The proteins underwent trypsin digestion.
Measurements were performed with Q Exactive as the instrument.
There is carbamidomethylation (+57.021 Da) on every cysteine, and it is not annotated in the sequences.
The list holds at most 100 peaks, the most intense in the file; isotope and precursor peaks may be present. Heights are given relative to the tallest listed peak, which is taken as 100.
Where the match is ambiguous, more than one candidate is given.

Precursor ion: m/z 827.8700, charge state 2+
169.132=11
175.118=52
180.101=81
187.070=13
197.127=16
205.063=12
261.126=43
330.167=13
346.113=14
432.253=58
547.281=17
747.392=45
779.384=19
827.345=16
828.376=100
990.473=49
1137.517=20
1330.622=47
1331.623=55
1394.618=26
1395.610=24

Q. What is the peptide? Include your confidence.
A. LM(+15.99)GEAM(+15.99)QDSIDSAVR, probability 0.99

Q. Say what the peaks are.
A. 175.118 = y1 | 187.070 = int(GE) | 197.127 = b2-CH4SO | 205.063 = int(M(+15.99)G) | 261.126 = b2 | 432.253 = y4 | 547.281 = y5 | 747.392 = y7 | 990.473 = y9 | 1137.517 = y10 | 1330.622 = y13-CH4SO | 1331.623 = y13-CH4SO+i | 1394.618 = y13 | 1395.610 = y13+i